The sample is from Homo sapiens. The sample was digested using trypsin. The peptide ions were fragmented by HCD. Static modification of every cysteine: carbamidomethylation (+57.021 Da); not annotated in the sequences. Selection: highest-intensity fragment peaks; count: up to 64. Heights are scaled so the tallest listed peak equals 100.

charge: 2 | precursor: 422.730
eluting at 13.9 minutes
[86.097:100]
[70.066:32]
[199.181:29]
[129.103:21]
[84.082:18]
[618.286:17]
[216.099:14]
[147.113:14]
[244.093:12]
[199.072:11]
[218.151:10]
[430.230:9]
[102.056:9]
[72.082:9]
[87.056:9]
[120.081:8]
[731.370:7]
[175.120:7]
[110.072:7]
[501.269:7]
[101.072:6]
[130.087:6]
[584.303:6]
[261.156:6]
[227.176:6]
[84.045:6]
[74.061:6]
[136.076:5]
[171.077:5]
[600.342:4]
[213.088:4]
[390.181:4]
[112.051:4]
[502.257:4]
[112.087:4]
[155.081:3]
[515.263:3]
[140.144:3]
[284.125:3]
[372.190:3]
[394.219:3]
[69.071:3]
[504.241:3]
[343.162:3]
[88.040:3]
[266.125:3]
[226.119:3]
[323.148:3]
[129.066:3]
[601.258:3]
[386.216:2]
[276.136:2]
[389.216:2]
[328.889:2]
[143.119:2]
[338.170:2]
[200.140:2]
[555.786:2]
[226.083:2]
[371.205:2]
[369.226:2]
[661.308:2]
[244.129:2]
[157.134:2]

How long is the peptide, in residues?
7 residues.

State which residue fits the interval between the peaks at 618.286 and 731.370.
The residue mass of leucine or isoleucine (L/I) is 113.084, which matches the gap of 113.084.

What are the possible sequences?
1. ILNDQNK (very high)

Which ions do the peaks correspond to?
immonium L/I = 86.097 | a2 = 199.181 | y1-H2O = 129.103 | immonium K-NH3 = 84.082 | y5 = 618.286 | internal DQ-CO = 216.099 | y1 = 147.113 | internal DQ = 244.093 | immonium N = 87.056 | y6 = 731.370 | immonium Q = 101.072 | y1-NH3 = 130.087 | b5 = 584.303 | y2 = 261.156 | b2 = 227.176 | immonium Q-NH3 = 84.045 | y3-NH3 = 372.190 | y4 = 504.241 | internal LND = 343.162 | immonium D = 88.040 | y5-NH3 = 601.258 | y3 = 389.216 | y3-H2O = 371.205 | y2-NH3 = 244.129

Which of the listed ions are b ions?
b2 and b5.

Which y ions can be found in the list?
y1, y2, y3, y4, y5 and y6.

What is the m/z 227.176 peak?
The peak at m/z 227.176 belongs to b2, i.e. the first 2 residues (IL), charge 1+.